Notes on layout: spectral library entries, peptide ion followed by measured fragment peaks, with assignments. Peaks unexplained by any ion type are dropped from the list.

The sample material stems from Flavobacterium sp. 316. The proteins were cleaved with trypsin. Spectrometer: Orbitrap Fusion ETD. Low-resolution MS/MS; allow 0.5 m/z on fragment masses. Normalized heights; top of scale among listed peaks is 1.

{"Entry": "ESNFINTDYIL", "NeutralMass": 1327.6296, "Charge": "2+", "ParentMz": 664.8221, "mass_to_charge": [120.2,132.2,136.1,199.2,245.2,313.2,331.1,450.2,460.3,478.2,573.3,591.3,592.2,688.4,705.4,788.4,921.5], "abundance": [0.07,0.26,1.00,0.09,0.19,0.31,0.38,0.17,0.30,0.27,0.12,0.15,0.04,0.05,0.06,0.05,0.05], "assignment": ["imm F","y1+","imm Y","b2-H2O+","y2+","b3-H2O+","b3+","a4+","b4-H2O+","b4+","b5-H2O+","b5+","b5+ isotope","b6-NH3+","b6+","b7-H2O+","b8+"]}
Chance of being right: 0.99

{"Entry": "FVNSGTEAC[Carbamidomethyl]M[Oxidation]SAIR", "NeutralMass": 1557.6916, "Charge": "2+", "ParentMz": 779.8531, "mass_to_charge": [157.1,175.2,219.2,247.1,288.2,361.3,446.2,593.4,753.4,824.4,825.4,953.4,954.5,1054.6,1111.5,1112.5,1198.6], "abundance": [0.11,0.35,1.00,0.45,0.25,0.20,0.15,0.10,0.14,0.26,0.11,0.18,0.10,0.12,0.17,0.10,0.09], "assignment": ["y1-H2O+","y1+","a2+","b2+","y2+","b3+","y4+","y5+","y6+","y7+","y7+ isotope","y8+","y8+ isotope","y9+","y10+","y10+ isotope","y11+"]}
Chance of being right: 0.99

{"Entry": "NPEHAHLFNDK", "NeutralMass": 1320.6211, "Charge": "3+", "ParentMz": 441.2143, "mass_to_charge": [120.2,129.1,147.2,195.1,244.2,262.2,376.1,491.4,523.3,524.2,636.3,637.4,844.5], "abundance": [0.19,1.00,0.74,0.18,0.14,0.48,0.46,0.21,0.65,0.15,0.28,0.11,0.12], "assignment": ["imm F","y1-H2O+","y1+","b2-NH3+","y2-H2O+","y2+","y3+","y8++","y4+","y4+ isotope","y5+","y5+ isotope","y7+"]}
Chance of being right: 0.99